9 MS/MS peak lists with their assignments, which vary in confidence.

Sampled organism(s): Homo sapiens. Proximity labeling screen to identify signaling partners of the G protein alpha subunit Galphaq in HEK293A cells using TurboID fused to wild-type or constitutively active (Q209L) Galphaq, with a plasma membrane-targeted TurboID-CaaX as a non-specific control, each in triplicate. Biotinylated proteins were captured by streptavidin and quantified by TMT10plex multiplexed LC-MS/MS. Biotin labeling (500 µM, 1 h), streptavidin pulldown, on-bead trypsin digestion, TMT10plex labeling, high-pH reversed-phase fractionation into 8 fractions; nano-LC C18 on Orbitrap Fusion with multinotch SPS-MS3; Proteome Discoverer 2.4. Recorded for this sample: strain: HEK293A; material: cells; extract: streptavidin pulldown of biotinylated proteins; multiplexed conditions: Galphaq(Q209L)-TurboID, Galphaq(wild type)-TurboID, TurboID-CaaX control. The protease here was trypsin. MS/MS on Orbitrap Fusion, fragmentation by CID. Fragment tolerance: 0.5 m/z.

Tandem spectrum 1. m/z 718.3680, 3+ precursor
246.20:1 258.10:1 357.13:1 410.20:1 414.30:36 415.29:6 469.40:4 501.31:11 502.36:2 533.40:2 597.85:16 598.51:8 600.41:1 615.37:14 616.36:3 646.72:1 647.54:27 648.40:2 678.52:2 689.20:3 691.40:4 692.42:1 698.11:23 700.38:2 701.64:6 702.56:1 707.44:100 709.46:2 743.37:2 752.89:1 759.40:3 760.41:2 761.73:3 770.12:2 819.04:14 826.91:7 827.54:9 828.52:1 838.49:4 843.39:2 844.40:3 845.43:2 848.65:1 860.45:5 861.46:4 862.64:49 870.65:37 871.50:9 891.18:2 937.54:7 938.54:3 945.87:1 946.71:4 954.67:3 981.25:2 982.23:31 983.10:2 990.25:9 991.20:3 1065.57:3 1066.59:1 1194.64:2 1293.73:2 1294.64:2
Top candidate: no reliable match

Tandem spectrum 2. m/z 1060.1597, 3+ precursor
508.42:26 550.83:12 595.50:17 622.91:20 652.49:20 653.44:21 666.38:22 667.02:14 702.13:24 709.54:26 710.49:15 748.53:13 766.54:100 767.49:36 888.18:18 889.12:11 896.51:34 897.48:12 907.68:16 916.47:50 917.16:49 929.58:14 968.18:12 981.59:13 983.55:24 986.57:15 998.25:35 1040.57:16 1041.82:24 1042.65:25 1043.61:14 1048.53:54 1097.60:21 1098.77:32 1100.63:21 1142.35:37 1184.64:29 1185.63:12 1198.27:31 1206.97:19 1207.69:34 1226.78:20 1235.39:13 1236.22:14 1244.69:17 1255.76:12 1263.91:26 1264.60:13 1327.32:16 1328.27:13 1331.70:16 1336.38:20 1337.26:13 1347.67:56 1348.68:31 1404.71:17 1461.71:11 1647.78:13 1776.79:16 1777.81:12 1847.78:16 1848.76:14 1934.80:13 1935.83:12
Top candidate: [+304.2071]-GSGFGGESGGSYGGGEEASGSGGGYGGGSGK[+304.2071]
Match confidence: almost certain
Other possibilities: none found
Cleavage: one end was not made by the enzyme
Peak labels: y2 +GK[+304.2071] (508.42) | y3 +S (595.50) | y4 +G (652.49) | y5 +G (709.54) | y6 +G (766.54) | y7 +Y (929.58) | y8 +G (986.57) | y9 +G (1043.61) | y10 +G (1100.63) | y10++ (550.83) | y12 +GS (1244.69) | y12++ (622.91) | y13 +S (1331.70) | y13++ (666.38) | y14++ +A (702.13) | y18++ (888.18) | y19++ +G (916.47) | y20++ +Y (998.25) | y21++ +S (1041.82) | y23++ +GG (1098.77) | y24++ +S (1142.35) | b4 (653.44) | b7 +GGE (896.51) | b8 +S (983.55) | b9 +G (1040.57) | b10 +G (1097.60) | b11 +S (1184.64) | b12 +Y (1347.67) | b13 +G (1404.71) | b14 +G (1461.71) | b16 +GE (1647.78) | b17 +E (1776.79) | b18 +A (1847.78) | b19 +S (1934.80) | b19++ (968.18) | b29++ (1336.38) | y6-H2O (748.53) | y19-H2O++ (907.68) | b25-H2O++ (1198.27) | b29-H2O++ (1327.32) | b25++ or y25++ (1206.97) | y27++ or b27++ (1263.91) | b7 isotope (897.48) | b11 isotope (1185.63) | b12 isotope (1348.68) | b17 isotope (1777.81) | b18 isotope (1848.76) | b19 isotope (1935.83)

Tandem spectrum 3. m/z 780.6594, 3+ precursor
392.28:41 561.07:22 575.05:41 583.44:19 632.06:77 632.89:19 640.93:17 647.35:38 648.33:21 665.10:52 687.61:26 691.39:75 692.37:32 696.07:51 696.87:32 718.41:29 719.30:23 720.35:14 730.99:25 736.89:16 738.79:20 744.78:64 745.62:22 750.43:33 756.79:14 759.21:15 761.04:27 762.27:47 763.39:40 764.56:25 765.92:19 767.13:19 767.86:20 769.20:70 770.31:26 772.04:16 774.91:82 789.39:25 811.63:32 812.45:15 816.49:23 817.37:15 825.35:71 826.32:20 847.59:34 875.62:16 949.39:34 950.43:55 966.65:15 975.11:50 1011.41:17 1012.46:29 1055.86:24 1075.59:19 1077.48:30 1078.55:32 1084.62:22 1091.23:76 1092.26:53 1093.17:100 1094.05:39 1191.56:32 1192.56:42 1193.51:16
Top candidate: [+304.2071]-SPSDC[+57.0215]C[+57.0215]HN[+0.9840]QC[+57.0215]AAGC[+57.0215]TGPR
Match confidence: more likely than not
Other possibilities: [+304.2071]-SPSDC[+57.0215]C[+57.0215]HNQ[+0.9840]C[+57.0215]AAGC[+57.0215]TGPR (less likely)
Peak labels (first sequence): y6 (647.35) | y7 +A (718.41) | y8 +A (789.39) | y9 +C[+57.0215] (949.39) | y10 +Q (1077.48) | y11 +N[+0.9840] (1192.56) | y14++ +C[+57.0215]C[+57.0215]H (825.35) | y17++ +PSD (975.11) | b1 +[+304.2071]-S (392.28) | b4 +PSD (691.39) | b6 +C[+57.0215]C[+57.0215] (1011.41) | b7++ +H (575.05) | b12++ (847.59) | y14-H2O++ (816.49) | precursor-H2O+++ (774.91) | y6 isotope (648.33) | b4 isotope (692.37) | y11 isotope (1193.51)

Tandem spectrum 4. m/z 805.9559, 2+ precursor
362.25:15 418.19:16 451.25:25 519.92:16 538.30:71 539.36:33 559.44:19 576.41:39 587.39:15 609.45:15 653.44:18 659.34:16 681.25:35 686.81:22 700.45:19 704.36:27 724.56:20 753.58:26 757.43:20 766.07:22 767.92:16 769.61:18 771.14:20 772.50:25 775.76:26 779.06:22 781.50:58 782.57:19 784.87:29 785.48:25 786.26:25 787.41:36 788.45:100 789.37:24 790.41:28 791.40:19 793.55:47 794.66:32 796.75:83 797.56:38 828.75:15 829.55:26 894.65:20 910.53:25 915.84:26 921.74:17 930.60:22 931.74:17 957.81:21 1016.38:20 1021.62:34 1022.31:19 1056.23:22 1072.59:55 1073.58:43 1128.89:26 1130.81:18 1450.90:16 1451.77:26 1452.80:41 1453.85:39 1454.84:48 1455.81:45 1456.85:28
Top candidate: [+304.2071]-GPQLEGADSK[+304.2071] at M+1
Match confidence: almost certain
Other possibilities: none found
Peak labels: y1 +K[+304.2071] (451.25) | y2 +S (538.30) | y3 +D (653.44) | y4 +A (724.56) | y5 +G (781.50) | y6 +E (910.53) | y8++ +QL (576.41) | b1 +[+304.2071]-G (362.25) | b3 +PQ (587.39) | b4 +L (700.45) | b5 +E (829.55) | b8 +GAD (1072.59) | a3 (559.44) | precursor-H2O++ (796.75) | y2 isotope (539.36) | y5 isotope (782.57) | b8 isotope (1073.58)

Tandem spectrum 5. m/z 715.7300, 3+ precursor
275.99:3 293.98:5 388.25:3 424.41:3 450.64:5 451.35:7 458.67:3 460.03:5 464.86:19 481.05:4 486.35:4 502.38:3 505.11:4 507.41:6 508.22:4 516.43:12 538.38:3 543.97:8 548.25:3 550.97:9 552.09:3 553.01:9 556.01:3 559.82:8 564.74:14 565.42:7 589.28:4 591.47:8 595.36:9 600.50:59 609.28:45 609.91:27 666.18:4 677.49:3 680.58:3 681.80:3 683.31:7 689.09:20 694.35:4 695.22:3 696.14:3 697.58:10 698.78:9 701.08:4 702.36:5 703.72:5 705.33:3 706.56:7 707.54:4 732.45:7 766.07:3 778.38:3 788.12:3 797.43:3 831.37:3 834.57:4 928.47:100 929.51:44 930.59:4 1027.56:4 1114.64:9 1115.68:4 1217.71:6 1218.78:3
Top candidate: LK[+304.2071]GEIDASVPELEGDLR
Match confidence: almost certain
Other possibilities: none found
Peak labels: y5 (589.28) | y6 +L (702.36) | y7 +E (831.37) | y8 +P (928.47) | y8++ (464.86) | y9 +V (1027.56) | y10 +S (1114.64) | b4 (732.45) | b7++ +IDA (516.43) | b8++ +S (559.82) | b9 +V (1217.71) | b9++ (609.28) | b8-H2O++ (550.97) | b9-H2O++ (600.50) | y10 isotope (1115.68) | b9 isotope (1218.78)

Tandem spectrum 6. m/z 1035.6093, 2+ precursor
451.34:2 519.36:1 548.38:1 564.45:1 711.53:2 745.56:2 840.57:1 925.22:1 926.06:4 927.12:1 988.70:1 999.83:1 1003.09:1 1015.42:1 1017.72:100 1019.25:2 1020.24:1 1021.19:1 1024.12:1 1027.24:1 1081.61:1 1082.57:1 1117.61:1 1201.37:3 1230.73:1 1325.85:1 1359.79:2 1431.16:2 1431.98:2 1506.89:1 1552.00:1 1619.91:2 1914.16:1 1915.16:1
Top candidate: [+304.2071]-VDLLN[+0.9840]QEIEFLK[+304.2071]
Match confidence: about even
Other possibilities: [+304.2071]-VDLLNQ[+0.9840]EIEFLK[+304.2071] (about even)
Peak labels (first sequence): y1 +K[+304.2071] (451.34) | y2 +L (564.45) | y3 +F (711.53) | y4 +E (840.57) | b2 +[+304.2071]-VD (519.36) | b4 +LL (745.56) | b7 +N[+0.9840]QE (1117.61) | b8 +I (1230.73) | b9 +E (1359.79) | b10 +F (1506.89) | b11 +L (1619.91)

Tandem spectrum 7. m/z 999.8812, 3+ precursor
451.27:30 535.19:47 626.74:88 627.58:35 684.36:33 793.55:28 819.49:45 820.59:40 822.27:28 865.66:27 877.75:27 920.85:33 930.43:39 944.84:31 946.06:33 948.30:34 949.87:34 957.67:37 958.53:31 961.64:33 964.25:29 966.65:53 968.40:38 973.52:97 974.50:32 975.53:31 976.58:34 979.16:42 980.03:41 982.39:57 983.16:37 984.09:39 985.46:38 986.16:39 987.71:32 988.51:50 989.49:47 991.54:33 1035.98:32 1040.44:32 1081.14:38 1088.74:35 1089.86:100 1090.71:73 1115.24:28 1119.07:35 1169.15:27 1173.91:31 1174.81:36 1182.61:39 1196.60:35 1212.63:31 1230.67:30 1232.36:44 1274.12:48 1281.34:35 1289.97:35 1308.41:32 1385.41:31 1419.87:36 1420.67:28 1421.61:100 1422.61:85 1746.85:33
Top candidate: [+304.2071]-DDVFGYPQQ[+0.9840]FEDK[+304.2071]PALSK[+304.2071]
Match confidence: about even
Other possibilities: [+304.2071]-DDVFGYPQ[+0.9840]QFEDK[+304.2071]PALSK[+304.2071] (less likely)
Peak labels (first sequence): y1 +K[+304.2071] (451.27) | y5 (819.49) | y9++ (822.27) | y15++ (1182.61) | y16++ +V (1232.36) | y17++ +D (1289.97) | b2 +[+304.2071]-DD (535.19) | b12 (1746.85) | b13++ +K[+304.2071] (1089.86) | b16++ +PAL (1230.67) | b17++ +S (1274.12) | y10-H2O++ (877.75)

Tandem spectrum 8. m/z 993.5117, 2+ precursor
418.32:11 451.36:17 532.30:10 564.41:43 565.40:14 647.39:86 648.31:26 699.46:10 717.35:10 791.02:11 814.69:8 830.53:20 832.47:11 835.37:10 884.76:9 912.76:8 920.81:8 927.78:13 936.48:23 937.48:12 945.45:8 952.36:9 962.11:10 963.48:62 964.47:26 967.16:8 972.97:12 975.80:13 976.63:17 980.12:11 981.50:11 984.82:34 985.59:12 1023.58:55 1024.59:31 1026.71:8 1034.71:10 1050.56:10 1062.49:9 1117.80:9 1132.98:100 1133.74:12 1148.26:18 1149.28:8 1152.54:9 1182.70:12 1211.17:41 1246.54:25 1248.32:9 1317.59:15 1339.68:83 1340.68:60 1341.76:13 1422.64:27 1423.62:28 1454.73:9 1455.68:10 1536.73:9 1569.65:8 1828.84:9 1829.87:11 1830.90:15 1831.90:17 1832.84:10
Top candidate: [+304.2071]-LNN[+0.9840]GGSDSPC[+57.0215]DLK[+304.2071]
Match confidence: almost certain
Other possibilities: none found
Peak labels: y1 +K[+304.2071] (451.36) | y2 +L (564.41) | y5 +PC[+57.0215]D (936.48) | y6 +S (1023.58) | y10 (1339.68) | y11 +N[+0.9840] (1454.73) | b1 +[+304.2071]-L (418.32) | b2 +N (532.30) | b3 +N[+0.9840] (647.39) | b7 (963.48) | b8 +S (1050.56) | b11 +PC[+57.0215]D (1422.64) | b6-H2O (830.53) | b7-H2O (945.45) | precursor-H2O++ (984.82) | y2 isotope (565.40) | b3 isotope (648.31) | y5 isotope (937.48) | b7 isotope (964.47) | y6 isotope (1024.59) | y10 isotope (1340.68) | b11 isotope (1423.62) | y11 isotope (1455.68)

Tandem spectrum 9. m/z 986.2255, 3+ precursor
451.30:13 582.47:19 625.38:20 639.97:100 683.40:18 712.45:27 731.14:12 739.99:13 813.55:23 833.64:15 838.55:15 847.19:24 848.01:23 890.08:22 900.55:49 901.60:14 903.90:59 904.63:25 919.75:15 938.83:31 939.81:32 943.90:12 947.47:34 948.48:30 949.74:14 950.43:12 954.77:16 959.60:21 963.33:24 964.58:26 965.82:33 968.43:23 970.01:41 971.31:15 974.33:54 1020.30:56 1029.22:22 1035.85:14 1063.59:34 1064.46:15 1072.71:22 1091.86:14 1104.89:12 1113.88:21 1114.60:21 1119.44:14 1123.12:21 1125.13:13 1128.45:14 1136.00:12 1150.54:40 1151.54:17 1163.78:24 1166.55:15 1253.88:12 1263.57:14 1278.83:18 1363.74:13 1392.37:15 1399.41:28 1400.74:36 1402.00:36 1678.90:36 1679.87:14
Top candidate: [+304.2071]-LK[+304.2071]EALN[+0.9840]SLSQLSYSTSSSK[+304.2071]
Match confidence: almost certain
Other possibilities: none found
Peak labels: y1 +K[+304.2071] (451.30) | y3 +SS (625.38) | y4 +S (712.45) | y5 +T (813.55) | y6 +S (900.55) | y7 +Y (1063.59) | y8 +S (1150.54) | y9 +L (1263.57) | y13 (1678.90) | b5 (1163.78) | b5++ (582.47) | b6 +N[+0.9840] (1278.83) | b6++ (639.97) | b7++ +S (683.40) | b11++ (903.90) | b12++ +S (947.47) | b13++ +Y (1029.22) | b14++ +S (1072.71) | b15++ +T (1123.12) | b16++ +S (1166.55) | b18++ +SS (1253.88) | b2-NH3 (833.64) | b10-H2O++ (838.55) | b12-H2O++ (938.83) | b13-H2O++ (1020.30) | y11-H2O++ or b8-H2O++ (731.14) | y11++ or b8++ (739.99) | y6 isotope (901.60) | y7 isotope (1064.46) | y8 isotope (1151.54) | y13 isotope (1679.87)